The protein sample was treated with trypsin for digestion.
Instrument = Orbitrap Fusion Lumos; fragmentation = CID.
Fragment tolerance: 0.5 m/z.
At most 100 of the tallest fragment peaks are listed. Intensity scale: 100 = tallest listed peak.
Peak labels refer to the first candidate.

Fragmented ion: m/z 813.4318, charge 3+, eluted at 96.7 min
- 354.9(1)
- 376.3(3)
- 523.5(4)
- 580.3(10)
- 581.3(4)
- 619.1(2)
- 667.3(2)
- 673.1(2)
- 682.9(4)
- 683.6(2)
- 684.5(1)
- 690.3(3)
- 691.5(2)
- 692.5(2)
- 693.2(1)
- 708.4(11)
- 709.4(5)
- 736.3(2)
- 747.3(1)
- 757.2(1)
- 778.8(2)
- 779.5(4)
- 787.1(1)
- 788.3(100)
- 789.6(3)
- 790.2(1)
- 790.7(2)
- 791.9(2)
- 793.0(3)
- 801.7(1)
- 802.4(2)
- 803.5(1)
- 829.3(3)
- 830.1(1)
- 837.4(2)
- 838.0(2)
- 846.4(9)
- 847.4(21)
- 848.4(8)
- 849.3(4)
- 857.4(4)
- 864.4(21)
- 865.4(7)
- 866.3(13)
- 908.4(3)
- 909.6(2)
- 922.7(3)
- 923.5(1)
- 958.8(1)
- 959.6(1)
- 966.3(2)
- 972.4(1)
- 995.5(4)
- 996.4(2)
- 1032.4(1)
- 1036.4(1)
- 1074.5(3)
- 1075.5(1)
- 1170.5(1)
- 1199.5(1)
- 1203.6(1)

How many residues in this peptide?
21 residues.

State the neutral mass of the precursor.
The neutral mass is 2437.274 Da, from (m/z − 1.00728) × 3.

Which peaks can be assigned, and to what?
y1 376.3; y3 580.3; y4 708.4; y6 908.4; y9++ 619.1; y11++ 682.9; y13++ 788.3; y16++ 922.7; b8 864.4; b10 1074.5; b8-H2O 846.4; b8-NH3 847.4; y15++ or b17++ 866.3; y3 iso1 581.3; y4 iso1 709.4; b8-NH3 iso1 848.4; b8 iso1 865.4; b10 iso1 1075.5

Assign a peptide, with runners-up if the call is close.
{"ETYNSLGVPIGATVQSIQGM(+15.99)K(+229.16)": "99%"}

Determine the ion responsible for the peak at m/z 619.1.
The ion at m/z 619.1 is y9++, corresponding to the last 9 residues (TVQSIQGMK), charge 2+.

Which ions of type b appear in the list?
b8 and b10.

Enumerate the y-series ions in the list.
y1, y3, y4, y6, y9, y11, y13 and y16.